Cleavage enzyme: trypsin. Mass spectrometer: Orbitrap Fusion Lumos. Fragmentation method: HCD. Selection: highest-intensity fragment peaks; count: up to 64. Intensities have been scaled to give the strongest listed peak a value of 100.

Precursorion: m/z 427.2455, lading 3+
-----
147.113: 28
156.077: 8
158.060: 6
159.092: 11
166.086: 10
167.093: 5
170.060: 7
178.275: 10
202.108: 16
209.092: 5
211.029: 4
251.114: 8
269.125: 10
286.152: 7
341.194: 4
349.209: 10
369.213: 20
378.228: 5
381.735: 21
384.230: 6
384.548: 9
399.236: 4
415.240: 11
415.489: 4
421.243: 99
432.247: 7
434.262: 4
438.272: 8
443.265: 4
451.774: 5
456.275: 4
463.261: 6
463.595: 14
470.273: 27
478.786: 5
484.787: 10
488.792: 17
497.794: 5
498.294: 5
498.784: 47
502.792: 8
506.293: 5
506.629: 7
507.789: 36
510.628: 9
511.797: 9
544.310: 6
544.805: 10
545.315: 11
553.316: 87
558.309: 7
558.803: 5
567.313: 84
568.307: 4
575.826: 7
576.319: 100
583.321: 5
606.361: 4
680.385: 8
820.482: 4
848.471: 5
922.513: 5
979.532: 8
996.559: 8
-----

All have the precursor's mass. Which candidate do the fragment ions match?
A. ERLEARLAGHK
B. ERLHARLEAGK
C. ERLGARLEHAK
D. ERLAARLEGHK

Option: D; peptide: ERLAARLEGHK.

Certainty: almost certain, 99%
Annotated peaks:
- y1, 147.113
- b2-NH3, 269.125
- b2, 286.152
- y3, 341.194
- b6(2+), 349.209
- y10(3+), 384.230
- b3, 399.236
- precursor-H2O(3+), 421.243
- y8-H2O(2+), 432.247
- b4, 470.273
- y9-H2O(2+), 488.792
- y9(2+), 497.794
- y9(2+) isotope, 498.294
- b9(2+), 498.784
- b10-H2O(2+), 558.309
- b10-NH3(2+), 558.803
- b10(2+), 567.313
- y5, 583.321
- b6-NH3, 680.385
- b8-NH3, 922.513
- b9-NH3, 979.532
- b9, 996.559